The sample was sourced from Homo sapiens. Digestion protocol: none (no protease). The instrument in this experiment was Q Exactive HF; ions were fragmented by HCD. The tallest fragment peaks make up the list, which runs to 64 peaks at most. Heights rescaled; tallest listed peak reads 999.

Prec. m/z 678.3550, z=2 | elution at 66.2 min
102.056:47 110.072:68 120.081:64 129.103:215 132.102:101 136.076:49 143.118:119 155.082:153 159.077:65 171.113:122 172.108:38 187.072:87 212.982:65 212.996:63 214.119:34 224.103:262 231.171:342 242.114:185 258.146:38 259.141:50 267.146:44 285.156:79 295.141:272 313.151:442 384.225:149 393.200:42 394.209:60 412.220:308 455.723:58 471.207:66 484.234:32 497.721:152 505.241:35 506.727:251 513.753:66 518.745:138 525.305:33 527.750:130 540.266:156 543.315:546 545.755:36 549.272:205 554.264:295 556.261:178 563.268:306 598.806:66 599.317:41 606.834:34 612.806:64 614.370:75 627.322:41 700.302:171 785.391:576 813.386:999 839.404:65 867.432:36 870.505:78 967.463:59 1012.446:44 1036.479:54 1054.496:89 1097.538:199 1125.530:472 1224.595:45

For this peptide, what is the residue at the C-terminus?
Leucine or isoleucine (L/I).

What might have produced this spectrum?
GEEGRGNIPGSAVL
Estimated confidence: near certain, 99%

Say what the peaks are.
813.386 b8
785.391 a8
543.315 y6
1125.530 b12
313.151 int. PGSA
231.171 y2
412.220 int. PGSAV
563.268 b12++
554.264 b12-H2O++
224.103 int. PGS-H2O
1097.538 a12
242.114 int. PGS
700.302 b7
155.082 int. PG
518.745 b11-H2O++
527.750 b11++
171.113 int. AV
143.118 int. AV-CO
132.102 y1
1054.496 b11
187.072 b2
285.156 int. GNI
159.077 a2
612.806 b13++
967.463 b10
455.723 b9++
1036.479 b11-H2O
102.056 imm(E)
1224.595 b13
258.146 int. SAV
525.305 y6-H2O
484.234 b10++